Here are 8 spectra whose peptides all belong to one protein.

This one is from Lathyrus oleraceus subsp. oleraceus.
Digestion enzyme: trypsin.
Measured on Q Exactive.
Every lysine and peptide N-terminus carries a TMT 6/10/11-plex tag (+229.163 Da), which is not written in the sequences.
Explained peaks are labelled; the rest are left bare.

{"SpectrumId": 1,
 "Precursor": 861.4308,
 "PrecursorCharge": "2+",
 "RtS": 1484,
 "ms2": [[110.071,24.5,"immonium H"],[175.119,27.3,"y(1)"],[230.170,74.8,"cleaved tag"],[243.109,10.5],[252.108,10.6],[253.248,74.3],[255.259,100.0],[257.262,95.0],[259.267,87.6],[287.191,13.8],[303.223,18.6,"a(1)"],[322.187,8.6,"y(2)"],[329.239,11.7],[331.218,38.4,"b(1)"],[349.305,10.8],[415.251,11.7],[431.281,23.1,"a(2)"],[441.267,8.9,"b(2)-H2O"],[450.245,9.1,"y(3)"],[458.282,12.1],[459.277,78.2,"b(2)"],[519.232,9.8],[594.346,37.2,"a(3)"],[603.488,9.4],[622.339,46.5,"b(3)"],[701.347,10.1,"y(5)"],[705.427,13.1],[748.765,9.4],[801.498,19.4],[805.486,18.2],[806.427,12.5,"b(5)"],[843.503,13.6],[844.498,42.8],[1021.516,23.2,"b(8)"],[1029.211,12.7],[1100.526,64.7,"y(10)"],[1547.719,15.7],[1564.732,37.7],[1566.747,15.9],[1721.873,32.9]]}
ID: TQYPSAGSHNQFR
Assignment confidence: 99%

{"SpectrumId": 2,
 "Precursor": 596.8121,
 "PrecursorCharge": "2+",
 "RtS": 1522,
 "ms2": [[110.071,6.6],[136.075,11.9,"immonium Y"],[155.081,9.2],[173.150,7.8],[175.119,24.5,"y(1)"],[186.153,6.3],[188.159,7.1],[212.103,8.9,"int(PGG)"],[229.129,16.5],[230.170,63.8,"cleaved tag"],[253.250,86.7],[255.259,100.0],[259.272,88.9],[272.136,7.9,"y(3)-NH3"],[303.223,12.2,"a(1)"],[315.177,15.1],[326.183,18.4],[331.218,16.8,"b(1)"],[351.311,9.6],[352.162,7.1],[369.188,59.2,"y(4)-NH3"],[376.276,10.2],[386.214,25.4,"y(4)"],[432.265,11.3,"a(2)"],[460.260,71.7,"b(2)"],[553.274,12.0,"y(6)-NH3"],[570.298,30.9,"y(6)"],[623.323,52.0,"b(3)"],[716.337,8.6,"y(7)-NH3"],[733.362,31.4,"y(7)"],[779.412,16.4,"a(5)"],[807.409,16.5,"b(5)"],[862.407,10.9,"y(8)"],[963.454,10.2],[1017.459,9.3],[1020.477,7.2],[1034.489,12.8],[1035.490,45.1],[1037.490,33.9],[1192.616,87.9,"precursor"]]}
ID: TEYPSPGGR
Assignment confidence: 99%

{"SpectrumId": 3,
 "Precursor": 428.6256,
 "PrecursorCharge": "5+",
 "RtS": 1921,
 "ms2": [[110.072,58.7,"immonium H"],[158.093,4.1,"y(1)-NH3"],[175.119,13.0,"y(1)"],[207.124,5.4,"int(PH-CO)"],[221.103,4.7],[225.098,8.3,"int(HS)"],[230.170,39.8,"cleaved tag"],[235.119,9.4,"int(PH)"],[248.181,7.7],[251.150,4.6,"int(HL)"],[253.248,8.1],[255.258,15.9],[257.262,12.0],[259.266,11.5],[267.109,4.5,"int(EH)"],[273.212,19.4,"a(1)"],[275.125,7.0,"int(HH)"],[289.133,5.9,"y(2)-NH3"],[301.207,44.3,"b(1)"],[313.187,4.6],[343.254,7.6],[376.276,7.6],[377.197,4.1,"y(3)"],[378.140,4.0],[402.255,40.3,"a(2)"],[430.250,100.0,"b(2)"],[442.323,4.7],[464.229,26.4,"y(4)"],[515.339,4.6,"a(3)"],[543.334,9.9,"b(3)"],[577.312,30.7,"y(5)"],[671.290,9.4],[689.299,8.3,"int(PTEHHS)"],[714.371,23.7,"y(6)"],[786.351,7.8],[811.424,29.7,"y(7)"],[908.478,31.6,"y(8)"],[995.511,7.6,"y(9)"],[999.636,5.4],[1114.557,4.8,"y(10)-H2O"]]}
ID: AELPTEHHSPPHLSAMR
Assignment confidence: 99%

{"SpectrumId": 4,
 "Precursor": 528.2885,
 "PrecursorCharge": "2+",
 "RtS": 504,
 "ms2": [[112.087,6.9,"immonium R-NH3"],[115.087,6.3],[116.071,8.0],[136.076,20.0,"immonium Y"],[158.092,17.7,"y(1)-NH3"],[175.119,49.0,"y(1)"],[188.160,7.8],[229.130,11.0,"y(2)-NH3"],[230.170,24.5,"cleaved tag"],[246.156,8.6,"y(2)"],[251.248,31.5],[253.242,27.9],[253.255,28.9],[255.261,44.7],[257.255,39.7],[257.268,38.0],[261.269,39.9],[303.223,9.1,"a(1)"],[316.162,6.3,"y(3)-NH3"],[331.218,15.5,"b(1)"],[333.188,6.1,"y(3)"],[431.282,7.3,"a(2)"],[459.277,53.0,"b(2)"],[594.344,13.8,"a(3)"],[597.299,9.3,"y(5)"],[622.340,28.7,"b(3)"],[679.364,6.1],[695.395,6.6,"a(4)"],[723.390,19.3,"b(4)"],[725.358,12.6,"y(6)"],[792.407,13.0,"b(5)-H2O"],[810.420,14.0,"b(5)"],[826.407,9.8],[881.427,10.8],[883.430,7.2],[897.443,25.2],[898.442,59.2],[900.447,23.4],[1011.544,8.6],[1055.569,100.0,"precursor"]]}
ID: TQYTSAR
Assignment confidence: 99%

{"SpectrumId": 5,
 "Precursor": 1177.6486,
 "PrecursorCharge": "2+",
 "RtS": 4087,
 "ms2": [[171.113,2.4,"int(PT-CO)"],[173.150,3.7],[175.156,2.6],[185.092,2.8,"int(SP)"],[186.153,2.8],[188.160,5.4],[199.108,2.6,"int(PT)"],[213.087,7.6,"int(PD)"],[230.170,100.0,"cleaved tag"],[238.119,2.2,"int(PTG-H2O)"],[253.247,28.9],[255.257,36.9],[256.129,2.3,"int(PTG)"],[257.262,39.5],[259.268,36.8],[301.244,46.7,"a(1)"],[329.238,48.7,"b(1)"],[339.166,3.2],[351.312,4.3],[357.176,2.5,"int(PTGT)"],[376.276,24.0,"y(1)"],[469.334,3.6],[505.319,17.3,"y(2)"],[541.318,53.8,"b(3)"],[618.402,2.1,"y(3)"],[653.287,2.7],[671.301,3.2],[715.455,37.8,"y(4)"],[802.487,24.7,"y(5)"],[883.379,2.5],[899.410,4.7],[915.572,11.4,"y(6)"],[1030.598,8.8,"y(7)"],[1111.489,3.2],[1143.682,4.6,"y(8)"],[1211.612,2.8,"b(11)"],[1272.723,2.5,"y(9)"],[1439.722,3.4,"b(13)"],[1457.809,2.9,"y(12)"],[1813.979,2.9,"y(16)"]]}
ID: VPDPTGTGGAEIDISPIEK
Assignment confidence: 99%

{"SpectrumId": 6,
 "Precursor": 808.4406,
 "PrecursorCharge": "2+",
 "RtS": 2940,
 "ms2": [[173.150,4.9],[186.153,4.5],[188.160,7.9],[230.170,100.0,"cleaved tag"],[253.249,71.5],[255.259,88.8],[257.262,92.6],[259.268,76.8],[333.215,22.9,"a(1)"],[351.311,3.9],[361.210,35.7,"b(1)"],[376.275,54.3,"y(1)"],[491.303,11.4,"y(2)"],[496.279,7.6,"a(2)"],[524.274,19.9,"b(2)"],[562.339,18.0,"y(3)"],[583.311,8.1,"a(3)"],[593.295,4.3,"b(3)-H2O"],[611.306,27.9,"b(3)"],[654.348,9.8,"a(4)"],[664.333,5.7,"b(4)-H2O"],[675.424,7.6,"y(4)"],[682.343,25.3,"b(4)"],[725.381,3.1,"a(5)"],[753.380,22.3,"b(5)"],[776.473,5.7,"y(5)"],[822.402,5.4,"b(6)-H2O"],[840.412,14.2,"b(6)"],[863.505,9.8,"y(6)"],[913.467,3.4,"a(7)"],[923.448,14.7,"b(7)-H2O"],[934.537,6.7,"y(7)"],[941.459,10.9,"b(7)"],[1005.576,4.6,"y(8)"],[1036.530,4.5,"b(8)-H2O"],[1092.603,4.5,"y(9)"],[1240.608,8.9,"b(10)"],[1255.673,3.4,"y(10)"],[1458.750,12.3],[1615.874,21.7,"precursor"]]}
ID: MYSAASTIADK
Assignment confidence: 99%

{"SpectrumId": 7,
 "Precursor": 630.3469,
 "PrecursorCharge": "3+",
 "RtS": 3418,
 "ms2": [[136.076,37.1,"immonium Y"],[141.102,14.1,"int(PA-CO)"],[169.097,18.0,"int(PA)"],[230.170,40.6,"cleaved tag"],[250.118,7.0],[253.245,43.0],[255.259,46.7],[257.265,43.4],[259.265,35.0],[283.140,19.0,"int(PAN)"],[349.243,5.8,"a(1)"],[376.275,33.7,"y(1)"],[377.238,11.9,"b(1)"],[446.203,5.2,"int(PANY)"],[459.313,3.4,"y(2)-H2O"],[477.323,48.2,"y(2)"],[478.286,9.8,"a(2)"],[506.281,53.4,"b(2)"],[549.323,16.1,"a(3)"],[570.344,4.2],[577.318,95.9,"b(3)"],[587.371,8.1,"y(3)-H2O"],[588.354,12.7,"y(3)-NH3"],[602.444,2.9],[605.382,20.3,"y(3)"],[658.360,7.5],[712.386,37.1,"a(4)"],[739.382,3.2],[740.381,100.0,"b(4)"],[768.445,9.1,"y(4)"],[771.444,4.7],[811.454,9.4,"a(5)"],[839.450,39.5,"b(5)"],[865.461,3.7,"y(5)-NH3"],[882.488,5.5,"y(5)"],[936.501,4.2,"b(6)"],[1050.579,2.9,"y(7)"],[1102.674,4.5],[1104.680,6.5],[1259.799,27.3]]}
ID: FEAYVPANYQTK
Assignment confidence: 99%

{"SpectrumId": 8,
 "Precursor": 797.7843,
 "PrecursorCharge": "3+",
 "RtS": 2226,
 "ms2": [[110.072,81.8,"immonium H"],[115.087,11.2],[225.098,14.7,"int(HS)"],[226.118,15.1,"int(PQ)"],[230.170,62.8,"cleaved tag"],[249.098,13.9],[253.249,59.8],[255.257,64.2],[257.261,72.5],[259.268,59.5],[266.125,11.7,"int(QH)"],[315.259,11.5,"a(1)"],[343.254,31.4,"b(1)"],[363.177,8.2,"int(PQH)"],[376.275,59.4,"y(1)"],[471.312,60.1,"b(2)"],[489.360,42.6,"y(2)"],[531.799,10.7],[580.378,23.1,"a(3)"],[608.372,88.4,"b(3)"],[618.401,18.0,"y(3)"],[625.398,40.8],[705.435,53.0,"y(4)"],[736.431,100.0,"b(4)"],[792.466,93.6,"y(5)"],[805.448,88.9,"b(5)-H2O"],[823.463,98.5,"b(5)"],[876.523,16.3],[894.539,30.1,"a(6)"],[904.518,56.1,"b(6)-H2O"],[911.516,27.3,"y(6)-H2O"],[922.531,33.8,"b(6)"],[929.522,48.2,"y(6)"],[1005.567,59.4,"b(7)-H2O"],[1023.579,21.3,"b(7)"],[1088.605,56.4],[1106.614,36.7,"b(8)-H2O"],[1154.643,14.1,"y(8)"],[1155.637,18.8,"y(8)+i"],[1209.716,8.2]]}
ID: LQHQSVTTLPQHSSEIK
Assignment confidence: 99%

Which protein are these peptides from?
Low-temperature-induced 65 kDa protein (KIW84_012911, A0A9D5BIT4, Pisum sativum).

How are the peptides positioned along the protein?
FEAYVPANYQTK (149-160), VPDPTGTGGAEIDISPIEK (161-179), LQHQSVTTLPQHSSEIK (427-443), TQYPSAGSHNQFR (504-516), TQYTSAR (534-540), AELPTEHHSPPHLSAMR (547-563), TEYPSPGGR (564-572), MYSAASTIADK (597-607).

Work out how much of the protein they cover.
The peptides include 105 of the 1036 residues of the protein (10%).